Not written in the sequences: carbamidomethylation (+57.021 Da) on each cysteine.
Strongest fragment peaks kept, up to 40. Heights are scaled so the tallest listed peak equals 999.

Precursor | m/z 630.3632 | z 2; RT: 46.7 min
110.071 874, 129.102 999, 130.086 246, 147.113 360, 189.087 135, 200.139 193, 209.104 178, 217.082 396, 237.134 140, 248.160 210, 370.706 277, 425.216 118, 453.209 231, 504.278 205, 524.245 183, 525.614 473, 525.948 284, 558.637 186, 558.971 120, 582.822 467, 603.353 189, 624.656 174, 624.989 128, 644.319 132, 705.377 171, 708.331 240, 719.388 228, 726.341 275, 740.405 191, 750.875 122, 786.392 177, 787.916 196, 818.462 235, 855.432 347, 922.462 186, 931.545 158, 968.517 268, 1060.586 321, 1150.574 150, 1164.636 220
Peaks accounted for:
147.113 y_1
705.377 y_7
818.462 y_8
931.545 y_9
1060.586 y_10
200.139 b_2
129.102 y_1-H2O
130.086 y_1-NH3
First choice: AKEIIATVSAEK
Probability correct: 90%
Could also be: none found
Mods: none | Calculated mass: 1258.7133 Da | Matched intensity: 26% | Bond coverage: 5 of 11 | Observed mass: 1258.712 Da | Stretches of unproven order: A1-K2, A6-E11
Likely interfering peptide: SEVHATTPVLDHVNAATK/3 at m/z 630.66, with b_2 217.082, y_2 248.160, b_4 453.209, y_5 504.278, b_5 524.245, b_7 726.341, y_7 740.405, y_8 855.432, b_9 922.462, y_9 968.517, b_11 1150.574, y_11 1164.636

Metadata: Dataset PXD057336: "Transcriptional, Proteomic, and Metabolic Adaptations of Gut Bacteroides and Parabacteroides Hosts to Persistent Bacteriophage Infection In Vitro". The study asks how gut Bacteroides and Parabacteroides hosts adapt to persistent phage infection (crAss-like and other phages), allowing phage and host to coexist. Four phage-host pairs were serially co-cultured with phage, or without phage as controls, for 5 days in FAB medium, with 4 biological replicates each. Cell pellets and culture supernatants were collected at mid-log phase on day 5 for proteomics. Proteins were proteolysed with trypsin. Acquisition details: instrument Orbitrap Exploris 480, fragmentation HCD.